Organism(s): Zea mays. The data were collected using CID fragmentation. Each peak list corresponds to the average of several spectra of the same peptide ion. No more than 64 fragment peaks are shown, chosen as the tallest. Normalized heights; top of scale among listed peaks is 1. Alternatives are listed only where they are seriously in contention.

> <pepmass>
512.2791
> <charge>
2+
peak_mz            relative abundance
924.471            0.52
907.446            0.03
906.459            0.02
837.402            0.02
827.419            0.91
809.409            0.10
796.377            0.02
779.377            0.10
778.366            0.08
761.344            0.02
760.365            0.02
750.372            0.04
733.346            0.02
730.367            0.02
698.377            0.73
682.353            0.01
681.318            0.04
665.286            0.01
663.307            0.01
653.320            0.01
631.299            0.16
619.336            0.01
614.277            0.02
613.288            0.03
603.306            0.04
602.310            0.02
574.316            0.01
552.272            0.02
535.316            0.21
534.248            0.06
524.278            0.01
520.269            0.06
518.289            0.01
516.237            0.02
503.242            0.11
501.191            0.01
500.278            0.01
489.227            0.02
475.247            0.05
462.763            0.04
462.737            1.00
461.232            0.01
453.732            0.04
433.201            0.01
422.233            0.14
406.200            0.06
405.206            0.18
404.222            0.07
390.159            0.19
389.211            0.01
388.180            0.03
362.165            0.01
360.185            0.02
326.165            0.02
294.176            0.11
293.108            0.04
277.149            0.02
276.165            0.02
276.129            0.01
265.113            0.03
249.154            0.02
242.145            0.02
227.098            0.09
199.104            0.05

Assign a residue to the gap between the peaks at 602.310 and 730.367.
Spacing 128.057 -> glutamine (Q), residue mass 128.059.

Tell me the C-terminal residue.
Lysine [K].

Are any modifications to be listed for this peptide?
Negative.

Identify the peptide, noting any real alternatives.
VPEYLQFK
ID confidence: firm

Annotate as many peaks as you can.
y7 2+ 462.737 | y6 827.419 | y5 698.377 | y7 924.471 | y4 535.316 | int PEY 390.159 | y3-NH3 405.206 | int PEYLQ 631.299 | y3 422.233 | int PEYL 503.242 | y2 294.176 | y6-H2O 809.409 | int PE 227.098 | int PEYLQF 778.366 | y3-H2O 404.222 | int EYLQ 534.248 | int PE-CO 199.104 | y7-H2O 2+ 453.732 | int EY 293.108 | int EY-CO 265.113 | y7-NH3 907.446 | int LQ 242.145 | int YLQF 552.272 | b4 489.227 | b6 730.367 | b3 326.165 | b5 602.310 | y2-NH3 277.149 | y7-H2O 906.459 | y2-H2O 276.165 | int LQF 389.211 | a4 461.232 | int QF 276.129 | a5 574.316 | y4-NH3 518.289